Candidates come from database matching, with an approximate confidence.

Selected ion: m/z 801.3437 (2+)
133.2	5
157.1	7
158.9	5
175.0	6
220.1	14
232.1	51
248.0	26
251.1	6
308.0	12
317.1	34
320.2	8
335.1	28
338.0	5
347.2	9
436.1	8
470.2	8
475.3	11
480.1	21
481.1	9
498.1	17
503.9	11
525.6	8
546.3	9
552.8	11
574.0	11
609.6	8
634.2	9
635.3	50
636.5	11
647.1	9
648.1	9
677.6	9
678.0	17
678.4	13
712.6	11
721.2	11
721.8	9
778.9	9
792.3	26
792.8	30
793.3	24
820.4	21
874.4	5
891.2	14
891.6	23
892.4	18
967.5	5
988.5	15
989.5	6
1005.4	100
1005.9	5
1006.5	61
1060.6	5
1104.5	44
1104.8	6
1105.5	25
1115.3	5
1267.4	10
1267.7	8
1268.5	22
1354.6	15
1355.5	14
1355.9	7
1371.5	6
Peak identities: y8 (1005.4); y2 (232.1); y5 (635.3); y9 (1104.5); b3-H2O (317.1); b3 (335.1); prec-H2O 2+ (792.3); b2 (248.0); y6 (820.4); b4-H2O (480.1); y11 2+ (678.0); b4 (498.1); y11 (1354.6); y8-NH3 (988.5); a2 (220.1); y11 isotope (1355.5); y9 2+ (552.8); y4 (475.3); y12 2+ (721.2); y3 (347.2); y10 2+ (634.2); b4-H2O isotope (481.1); a4 (470.2); y1-H2O (157.1); y8-NH3 isotope (989.5); y1 (175.0); b8 (967.5); a1 (133.2); y7-NH3 (874.4)
Putative peptide: C[Carbamidomethyl]SSYVNAK[Carbamidomethyl]C[Carbamidomethyl]QDGR
Posterior probability: 90%
Molecular formula: C62H100N22O24S2
Mass error: +0.4 ppm
Bonds covered: 11 of 12
Precursor neutral mass: 1600.673 Da
Residues the ladder does not order: N6-A7

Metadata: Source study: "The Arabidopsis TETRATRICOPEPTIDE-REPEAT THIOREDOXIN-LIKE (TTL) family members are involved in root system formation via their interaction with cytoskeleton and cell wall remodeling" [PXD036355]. Taxon: Arabidopsis thaliana. Experimental condition: material: seedlings (2-week-old); extract: anti-GFP immunoprecipitate. Protein digestion was performed with trypsin. The spectra were recorded on Orbitrap Fusion. Fragment tolerance: 0.5 m/z.